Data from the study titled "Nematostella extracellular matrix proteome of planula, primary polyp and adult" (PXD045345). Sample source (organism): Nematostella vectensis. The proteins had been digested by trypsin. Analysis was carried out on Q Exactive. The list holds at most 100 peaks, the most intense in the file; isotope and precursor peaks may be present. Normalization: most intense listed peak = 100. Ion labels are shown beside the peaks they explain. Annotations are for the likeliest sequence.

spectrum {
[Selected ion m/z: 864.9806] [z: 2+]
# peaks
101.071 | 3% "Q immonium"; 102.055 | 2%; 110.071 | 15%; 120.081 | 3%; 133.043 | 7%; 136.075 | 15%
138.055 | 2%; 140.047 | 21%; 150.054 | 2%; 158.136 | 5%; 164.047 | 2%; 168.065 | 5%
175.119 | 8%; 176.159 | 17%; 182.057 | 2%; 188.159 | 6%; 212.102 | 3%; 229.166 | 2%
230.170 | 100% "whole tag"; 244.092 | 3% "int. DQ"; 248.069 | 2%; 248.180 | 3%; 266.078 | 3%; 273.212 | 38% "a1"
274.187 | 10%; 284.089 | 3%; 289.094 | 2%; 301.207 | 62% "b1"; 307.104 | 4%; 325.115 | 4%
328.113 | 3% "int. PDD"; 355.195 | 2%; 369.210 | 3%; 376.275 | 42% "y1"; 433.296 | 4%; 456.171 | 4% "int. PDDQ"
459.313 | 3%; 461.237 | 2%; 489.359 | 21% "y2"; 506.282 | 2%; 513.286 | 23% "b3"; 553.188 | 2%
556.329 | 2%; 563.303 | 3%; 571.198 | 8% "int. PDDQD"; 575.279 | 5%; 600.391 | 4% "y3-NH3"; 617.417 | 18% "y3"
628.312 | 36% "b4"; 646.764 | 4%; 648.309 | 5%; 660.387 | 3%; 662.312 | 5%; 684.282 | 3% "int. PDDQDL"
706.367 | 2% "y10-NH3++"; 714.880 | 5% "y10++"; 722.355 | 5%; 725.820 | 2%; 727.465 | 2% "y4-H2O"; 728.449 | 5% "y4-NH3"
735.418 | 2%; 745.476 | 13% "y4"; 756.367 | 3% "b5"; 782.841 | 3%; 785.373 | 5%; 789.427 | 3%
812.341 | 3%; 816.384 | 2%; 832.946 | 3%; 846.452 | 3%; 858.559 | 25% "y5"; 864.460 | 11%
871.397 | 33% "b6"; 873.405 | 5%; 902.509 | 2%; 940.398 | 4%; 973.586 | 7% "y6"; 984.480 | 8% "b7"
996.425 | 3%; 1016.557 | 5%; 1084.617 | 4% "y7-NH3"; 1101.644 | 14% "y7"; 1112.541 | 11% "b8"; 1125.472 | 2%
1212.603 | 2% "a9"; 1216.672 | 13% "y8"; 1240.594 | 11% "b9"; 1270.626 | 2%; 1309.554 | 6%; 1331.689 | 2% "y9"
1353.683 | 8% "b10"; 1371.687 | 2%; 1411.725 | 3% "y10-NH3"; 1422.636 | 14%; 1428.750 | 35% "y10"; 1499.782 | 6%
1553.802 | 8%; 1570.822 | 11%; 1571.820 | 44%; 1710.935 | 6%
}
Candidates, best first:
  [TMT6plex]-APDDQDLQQLK[TMT6plex] (very strong, 99%)
Modified residues: a TMT 6/10/11-plex tag on the N-terminus and a TMT 6/10/11-plex tag on K11 | Theoretical neutral mass: 1727.9460 Da | Mass error: +0.4 ppm | Explained intensity: 62% | Backbone bonds with an ion: 10 of 10 | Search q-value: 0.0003 | Order not fixed by the main ion series: none